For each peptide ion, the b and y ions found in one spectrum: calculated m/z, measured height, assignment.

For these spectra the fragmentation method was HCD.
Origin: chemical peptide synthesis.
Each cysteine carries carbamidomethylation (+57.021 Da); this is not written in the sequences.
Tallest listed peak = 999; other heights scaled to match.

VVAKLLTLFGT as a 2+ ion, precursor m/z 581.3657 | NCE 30
120.066, 482 [y1]
177.087, 758 [y2]
199.144, 655 [b2]
270.181, 103 [b3]
324.155, 431 [y3]
398.276, 121 [b4]
419.792, 52 [b8²⁺]
437.239, 52 [y4]
511.360, 293 [b5]
538.287, 86 [y5]
624.444, 448 [b6]
725.492, 534 [b7]
838.576, 999 [b8]
892.550, 69 [y8]
963.587, 465 [y9]
985.644, 241 [b9]
1042.666, 52 [b10]
1062.656, 52 [y10]

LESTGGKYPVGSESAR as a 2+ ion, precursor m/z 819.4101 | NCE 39
175.119, 120 [y1]
243.134, 190 [b2]
246.156, 20 [y2]
330.166, 30 [b3]
333.188, 120 [y3]
401.706, 20 [y8²⁺]
462.231, 30 [y4]
549.263, 30 [y5]
606.284, 160 [y6]
673.352, 20 [b7]
698.347, 20 [y14²⁺]
705.353, 80 [y7]
802.405, 999 [y8]
836.415, 40 [b8]
965.469, 360 [y9]
1093.564, 60 [y10]
1150.585, 80 [y11]
1207.607, 140 [y12]
1308.654, 50 [y13]
1395.686, 70 [y14]

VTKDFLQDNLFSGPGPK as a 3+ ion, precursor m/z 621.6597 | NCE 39
147.113, 110 [y1]
201.123, 160 [b2]
228.134, 70 [y5²⁺]
244.166, 410 [y2]
301.187, 180 [y3]
329.218, 20 [b3]
345.184, 80 [y7²⁺]
398.240, 659 [y4]
444.245, 110 [b4]
455.261, 599 [y5]
531.267, 20 [b9²⁺]
542.293, 999 [y6]
591.314, 110 [b5]
689.362, 899 [y7]
704.398, 100 [b6]
767.880, 20 [y14²⁺]
802.446, 150 [y8]
832.456, 20 [b7]
916.489, 80 [y9]
947.483, 50 [b8]
1031.516, 100 [y10]
1061.526, 40 [b9]
1159.574, 30 [y11]